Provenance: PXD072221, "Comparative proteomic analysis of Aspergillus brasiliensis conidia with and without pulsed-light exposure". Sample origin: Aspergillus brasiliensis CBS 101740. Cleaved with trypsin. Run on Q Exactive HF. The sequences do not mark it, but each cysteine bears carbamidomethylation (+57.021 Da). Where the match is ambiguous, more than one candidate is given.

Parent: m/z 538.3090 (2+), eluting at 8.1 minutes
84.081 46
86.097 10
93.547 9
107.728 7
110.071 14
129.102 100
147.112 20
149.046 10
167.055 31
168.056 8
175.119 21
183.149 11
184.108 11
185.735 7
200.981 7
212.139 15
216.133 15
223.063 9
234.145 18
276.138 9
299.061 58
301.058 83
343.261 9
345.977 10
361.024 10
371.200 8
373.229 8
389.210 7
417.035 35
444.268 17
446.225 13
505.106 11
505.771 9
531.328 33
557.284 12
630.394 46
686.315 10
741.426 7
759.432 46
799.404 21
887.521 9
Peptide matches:
1. TSKEVATAIR [99%]
PTMs: none
Molecular formula: C45H82N14O16
Calculated monoisotopic mass: 1074.6033 Da
Precursor error: +0.1 ppm
Explained intensity: 30%
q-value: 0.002
Organism: Aspergillus brasiliensis
Observed mass: 1074.603 Da
Stretches of unproven order: T1-S2, A6-I9
Identified fragments: 84.08 imm K-NH3 | 86.10 imm L/I | 175.12 y1 | 444.27 y8 2+ | 446.23 b4 | 531.33 y5 | 630.39 y6 | 741.43 y7-H2O | 759.43 y7 | 887.52 y8